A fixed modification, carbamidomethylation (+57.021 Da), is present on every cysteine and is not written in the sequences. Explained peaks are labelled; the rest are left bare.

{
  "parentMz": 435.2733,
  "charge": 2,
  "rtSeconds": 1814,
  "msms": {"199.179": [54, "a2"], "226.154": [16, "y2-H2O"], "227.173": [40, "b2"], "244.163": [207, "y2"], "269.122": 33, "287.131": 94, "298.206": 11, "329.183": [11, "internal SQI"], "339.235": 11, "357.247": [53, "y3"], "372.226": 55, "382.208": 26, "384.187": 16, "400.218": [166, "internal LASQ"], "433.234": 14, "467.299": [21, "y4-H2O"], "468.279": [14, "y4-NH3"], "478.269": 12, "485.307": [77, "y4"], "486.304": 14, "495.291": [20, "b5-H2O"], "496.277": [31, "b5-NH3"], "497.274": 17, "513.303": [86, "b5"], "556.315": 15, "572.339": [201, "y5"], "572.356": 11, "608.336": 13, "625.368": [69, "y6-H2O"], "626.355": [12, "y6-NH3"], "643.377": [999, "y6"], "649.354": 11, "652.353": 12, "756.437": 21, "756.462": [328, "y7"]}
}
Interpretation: LLASQIPK
Confidence in the match: 0.99
Modifications: none
Calculated mass: 868.5382 Da
Matched intensity: 86%
From protein: ATP citrate synthase (NEF87_000073, A0ABY6HKG4)
Protein positions: 14-21
Protein's organism: Candidatus Lokiarchaeum
Order not shown by the fragments: P7-K8

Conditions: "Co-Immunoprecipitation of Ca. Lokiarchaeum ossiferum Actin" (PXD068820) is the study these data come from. In terms of species, the sample is from Candidatus Lokiarchaeum ossiferum. The study asks which proteins interact with the archaeal actin homologue (Lokiactin) in the Asgard archaeon Candidatus Lokiarchaeum ossiferum, as part of work on actin-dependent protrusion dynamics and crawling motility. Formaldehyde-crosslinked enrichment cultures were lysed, and Lokiactin complexes were immunoprecipitated with an anti-Lokiactin antibody, with IgG beads as the negative control, in replicate pull-downs. Sample details: material: formaldehyde-crosslinked cell lysate; treatment: IgG beads (control); extract: immunoprecipitation, on-bead digest. For digestion, trypsin was used. Mass spectrometer used: timsTOF HT.